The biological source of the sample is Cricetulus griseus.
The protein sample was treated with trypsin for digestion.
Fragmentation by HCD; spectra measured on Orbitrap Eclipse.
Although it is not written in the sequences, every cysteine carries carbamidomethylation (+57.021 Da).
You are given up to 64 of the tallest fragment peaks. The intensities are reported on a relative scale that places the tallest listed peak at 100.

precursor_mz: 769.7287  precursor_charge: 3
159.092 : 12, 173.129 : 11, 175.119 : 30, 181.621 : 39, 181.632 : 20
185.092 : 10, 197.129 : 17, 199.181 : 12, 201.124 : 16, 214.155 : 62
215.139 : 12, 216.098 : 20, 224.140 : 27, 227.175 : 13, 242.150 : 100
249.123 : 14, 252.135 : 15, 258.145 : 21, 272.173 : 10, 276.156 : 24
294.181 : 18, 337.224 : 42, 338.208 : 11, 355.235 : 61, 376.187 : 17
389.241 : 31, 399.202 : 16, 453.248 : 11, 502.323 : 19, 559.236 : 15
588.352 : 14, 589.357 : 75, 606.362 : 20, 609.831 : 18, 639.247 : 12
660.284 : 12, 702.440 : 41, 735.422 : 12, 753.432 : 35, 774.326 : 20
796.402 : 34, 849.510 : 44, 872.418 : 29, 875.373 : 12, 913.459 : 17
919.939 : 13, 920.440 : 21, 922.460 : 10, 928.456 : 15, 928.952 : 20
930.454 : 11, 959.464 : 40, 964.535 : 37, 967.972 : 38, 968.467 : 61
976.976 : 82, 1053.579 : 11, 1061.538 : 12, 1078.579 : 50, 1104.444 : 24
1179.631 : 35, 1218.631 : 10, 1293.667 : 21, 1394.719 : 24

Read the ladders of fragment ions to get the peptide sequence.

At charge 3+, a precursor m/z of 769.7287 gives a neutral mass of 2306.164 Da.

y ladder, read from the C-terminal end, beginning with water plus a proton (19.018):
y2 276.156: +257.138 = possibly E + K, or R + T (order not shown)
y3 389.241: +113.085 = L/I
y4 502.323: +113.082 = L/I
y5 589.357: +87.034 = S
y6 702.440: +113.083 = L/I
y7 849.510: +147.070 = F
y8 964.535: +115.025 = D
y9 1078.579: +114.044 = N
y10 1179.631: +101.052 = T
y11 1293.667: +114.036 = N
y12 1394.719: +101.052 = T
Spacing between the final y ion and MH+: 912.45 = residues not identified by this step

b series, N-terminal residue first, counted from a proton (1.007):
b2 242.150: +241.143 = possibly L/I + Q (order not shown)
b3 355.235: +113.085 = L/I
b? 606.362: +251.127 = residues not identified by this step
b? 753.432: +147.070 = F
b? 913.459: +160.027 = C(+57.02)

Reading, N- to C-terminus: {241.143}L{251.127}FCTNTNDFLSLL{257.138} (unresolved stretches are given as masses). L is written for L/I.

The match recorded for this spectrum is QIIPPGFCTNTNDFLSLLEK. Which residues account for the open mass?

241.143 Da is QI, whose residues add up to 241.143.
251.127 Da is PPG, whose residues add up to 251.127.
257.138 Da is EK, whose residues add up to 257.138.
Calculated mass 2306.162 Da; observed 2306.164 Da.

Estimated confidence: 0.99
Peak annotations: 242.150 b2, 976.976 y17^2, 589.357 y5, 214.155 a2, 968.467 y17-17^2, 355.235 b3, 1078.579 y9, 849.510 y7, 337.224 b3-18, 702.440 y6, 967.972 y17-18^2, 964.535 y8, 753.432 b7, 1179.631 y10, 389.241 y3, 224.140 b2-18, 276.156 y2, 1394.719 y12, 1293.667 y11, 920.440 y16-17^2 iso1, 258.145 y2-18, 928.952 y16^2 iso1, 216.098 int. TN, 606.362 b6, 502.323 y4, 376.187 int. DFL, 913.459 b8, 399.202 int. PPGF, 201.124 int. LS, 559.236 int. PPGFC, 252.135 int. PPG, 928.456 y16^2, 588.352 b6-18, 227.175 int. II, 919.939 y16-17^2, 199.181 int. II-28, 660.284 int. PPGFCT, 735.422 b7-18, 173.129 int. LS-28, 338.208 b3-17